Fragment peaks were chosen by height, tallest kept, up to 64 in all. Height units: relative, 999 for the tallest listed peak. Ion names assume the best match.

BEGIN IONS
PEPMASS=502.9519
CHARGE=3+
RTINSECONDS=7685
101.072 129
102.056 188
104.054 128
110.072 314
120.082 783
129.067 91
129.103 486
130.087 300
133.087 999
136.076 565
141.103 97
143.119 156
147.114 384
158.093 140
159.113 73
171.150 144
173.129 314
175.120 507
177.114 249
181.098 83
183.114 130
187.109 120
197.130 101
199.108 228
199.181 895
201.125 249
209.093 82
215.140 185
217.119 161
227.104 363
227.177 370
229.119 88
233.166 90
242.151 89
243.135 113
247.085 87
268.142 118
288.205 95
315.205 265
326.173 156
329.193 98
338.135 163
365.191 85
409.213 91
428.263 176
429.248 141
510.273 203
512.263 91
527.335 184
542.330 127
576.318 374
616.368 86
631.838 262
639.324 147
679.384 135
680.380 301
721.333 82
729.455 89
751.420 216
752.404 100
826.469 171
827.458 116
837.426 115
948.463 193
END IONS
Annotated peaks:
102.056: immonium E
110.072: immonium H
120.082: immonium F
129.103: y1-18
130.087: y1-17
147.114: y1
199.181: a2
201.125: y2-17
227.177: b2
315.205: y3
326.173: internal PEV
429.248: y4
512.263: internal FHLN
542.330: y5
576.318: y10^2
631.838: y11-18^2
826.469: y7
Candidate peptides:
#1 LLEPEVFHLNPAK (confidence 0.99)
Formula: C71H111N17O19
Theoretical neutral mass: 1505.8242 Da
Mass error: +6.4 ppm
Backbone bonds with an ion: 7 of 12
Taxon: Homo sapiens

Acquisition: Sample: Homo sapiens. Recorded for this sample: method: Q Exactive, LC-MS/MS. Dissociation method: HCD.